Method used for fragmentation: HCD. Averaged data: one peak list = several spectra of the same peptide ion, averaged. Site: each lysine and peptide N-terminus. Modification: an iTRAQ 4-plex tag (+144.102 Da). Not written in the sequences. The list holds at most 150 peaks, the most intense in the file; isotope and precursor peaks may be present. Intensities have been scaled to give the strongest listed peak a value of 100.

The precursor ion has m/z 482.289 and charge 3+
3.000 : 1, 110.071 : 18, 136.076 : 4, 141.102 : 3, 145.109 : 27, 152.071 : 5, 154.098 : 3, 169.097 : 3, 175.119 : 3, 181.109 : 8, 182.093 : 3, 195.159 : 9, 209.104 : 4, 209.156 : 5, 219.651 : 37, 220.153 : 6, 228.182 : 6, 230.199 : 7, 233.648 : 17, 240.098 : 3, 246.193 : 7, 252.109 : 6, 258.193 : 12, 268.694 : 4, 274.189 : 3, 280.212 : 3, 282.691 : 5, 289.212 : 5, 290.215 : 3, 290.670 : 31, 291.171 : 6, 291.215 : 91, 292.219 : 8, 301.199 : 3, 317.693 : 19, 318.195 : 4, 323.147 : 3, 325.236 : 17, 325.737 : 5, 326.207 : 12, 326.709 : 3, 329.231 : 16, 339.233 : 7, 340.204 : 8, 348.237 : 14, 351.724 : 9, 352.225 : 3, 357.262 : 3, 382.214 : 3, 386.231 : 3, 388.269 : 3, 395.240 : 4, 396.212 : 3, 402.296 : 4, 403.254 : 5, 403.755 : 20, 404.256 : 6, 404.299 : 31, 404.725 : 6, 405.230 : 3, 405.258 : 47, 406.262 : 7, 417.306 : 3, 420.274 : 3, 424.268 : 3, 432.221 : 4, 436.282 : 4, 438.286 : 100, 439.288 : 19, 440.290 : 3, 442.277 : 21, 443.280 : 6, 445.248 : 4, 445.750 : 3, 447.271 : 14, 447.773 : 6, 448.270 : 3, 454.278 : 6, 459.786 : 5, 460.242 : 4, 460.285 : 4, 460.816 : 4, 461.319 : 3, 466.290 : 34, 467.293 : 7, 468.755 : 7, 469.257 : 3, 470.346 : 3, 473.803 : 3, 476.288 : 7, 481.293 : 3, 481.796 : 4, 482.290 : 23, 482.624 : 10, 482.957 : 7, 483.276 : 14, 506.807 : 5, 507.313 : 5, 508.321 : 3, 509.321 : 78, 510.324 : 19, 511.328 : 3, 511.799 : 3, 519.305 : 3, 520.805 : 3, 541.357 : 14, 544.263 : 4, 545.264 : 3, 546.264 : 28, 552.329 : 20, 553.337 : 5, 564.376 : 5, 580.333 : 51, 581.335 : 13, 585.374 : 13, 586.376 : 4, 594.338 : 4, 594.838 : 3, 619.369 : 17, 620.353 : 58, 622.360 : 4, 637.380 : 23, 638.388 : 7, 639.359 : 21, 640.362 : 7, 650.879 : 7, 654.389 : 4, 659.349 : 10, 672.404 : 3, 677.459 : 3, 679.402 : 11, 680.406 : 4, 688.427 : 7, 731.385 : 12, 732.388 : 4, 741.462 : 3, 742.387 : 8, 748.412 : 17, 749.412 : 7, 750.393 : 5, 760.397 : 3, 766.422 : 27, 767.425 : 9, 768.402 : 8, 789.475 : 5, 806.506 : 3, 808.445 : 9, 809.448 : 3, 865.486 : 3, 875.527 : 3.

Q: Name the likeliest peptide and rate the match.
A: {"KFIESFGGK": "99%"}

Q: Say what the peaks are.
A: y1 = 291.215, y3 = 405.258, intact tag = 145.109, prec 3+ = 482.290, y5 = 639.359, b4 2+ = 403.755, y4 = 552.329, y2 = 348.237, b5 2+ = 447.271, prec 3+ isotope = 482.624, y1 isotope = 292.219, y6 = 768.402, y3 isotope = 406.262, y5 isotope = 640.362, prec-H2O 3+ = 476.288, prec 3+ 2nd isotope = 482.957, b3 2+ = 339.233, b4 2+ isotope = 404.256, b5 2+ isotope = 447.773, y4 isotope = 553.337, b2 = 564.376, b1 2+ = 209.156, b2 2+ = 282.691, y6-H2O = 750.393, b4-NH3 = 789.475, b4-NH3 2+ = 395.240, b3 = 677.459, b4 = 806.506, b5 2+ 2nd isotope = 448.270, b5-H2O = 875.527, b1 = 417.306, b6-H2O 2+ = 511.799, y1-NH3 = 274.189, b6 2+ = 520.805